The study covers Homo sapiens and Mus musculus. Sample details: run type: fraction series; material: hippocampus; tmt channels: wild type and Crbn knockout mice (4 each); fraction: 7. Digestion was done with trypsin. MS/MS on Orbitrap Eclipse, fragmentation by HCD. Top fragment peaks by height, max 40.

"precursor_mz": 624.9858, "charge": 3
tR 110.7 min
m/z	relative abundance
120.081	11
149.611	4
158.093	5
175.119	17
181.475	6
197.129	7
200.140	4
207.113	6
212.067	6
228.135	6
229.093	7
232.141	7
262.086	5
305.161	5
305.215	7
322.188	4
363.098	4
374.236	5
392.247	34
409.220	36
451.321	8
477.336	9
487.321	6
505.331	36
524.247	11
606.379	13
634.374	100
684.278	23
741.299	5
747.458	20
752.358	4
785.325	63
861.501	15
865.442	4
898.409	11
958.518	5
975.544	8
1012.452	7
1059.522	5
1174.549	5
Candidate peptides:
1. [+304.2071]-SIEINNITC[+57.0215]DSFR (99%)
Modifications: a TMTpro tag on the N-terminus and carbamidomethylation on C9; Molecular formula: C73[13C]7H130N20[15N]2O27S; Calculated monoisotopic mass: 1871.9372 Da; Precursor error: -0.9 ppm; Explained intensity: 87%; Backbone bonds with an ion: 12 of 12; Termini: one end was not made by the enzyme
Identified fragments: 120.081 F immonium | 158.093 y1-NH3 | 175.119 y1 | 200.140 internal IN-CO | 228.135 internal IN | 229.093 internal NN | 262.086 internal TC[+57.0215] | 305.161 y2-NH3 | 305.215 cleaved tag | 322.188 y2 | 363.098 internal C[+57.0215]DS | 392.247 b1 | 409.220 y3 | 477.336 a2 | 487.321 b2-H2O | 505.331 b2 | 524.247 y4 | 606.379 a3 | 634.374 b3 | 684.278 y5 | 747.458 b4 | 785.325 y6 | 861.501 b5 | 898.409 y7 | 958.518 b6-NH3 | 975.544 b6 | 1012.452 y8